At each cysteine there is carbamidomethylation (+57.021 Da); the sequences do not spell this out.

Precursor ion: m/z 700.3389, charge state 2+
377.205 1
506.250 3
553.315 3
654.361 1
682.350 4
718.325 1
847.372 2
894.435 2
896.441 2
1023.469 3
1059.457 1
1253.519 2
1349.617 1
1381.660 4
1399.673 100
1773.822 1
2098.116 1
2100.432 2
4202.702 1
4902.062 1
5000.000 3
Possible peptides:
#1 ARLPDEPDETEK [very likely, 90%]
PTMs: none
Elemental formula: C58H94N16O24
Monoisotopic mass: 1398.6627 Da
Precursor mass error: +0.4 ppm
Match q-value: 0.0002
Measured neutral mass: 1398.663 Da
Residues whose order the peaks leave open: A1-L3, P4-D5, P7-D8, T10-K12
Matched peaks: prec (1399.673) | b6 (682.350) | y4 (506.250) | b5 (553.315) | b9 (1023.469) | b8 (894.435) | y7 (847.372) | y9 (1059.457) | a6 (654.361) | y6 (718.325) | y3 (377.205)

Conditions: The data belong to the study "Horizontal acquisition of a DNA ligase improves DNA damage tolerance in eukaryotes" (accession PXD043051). Source species: Adineta vaga. Sample details: material: whole animal soluble protein extract. Digestion was done with trypsin. Acquisition was done on timsTOF Pro.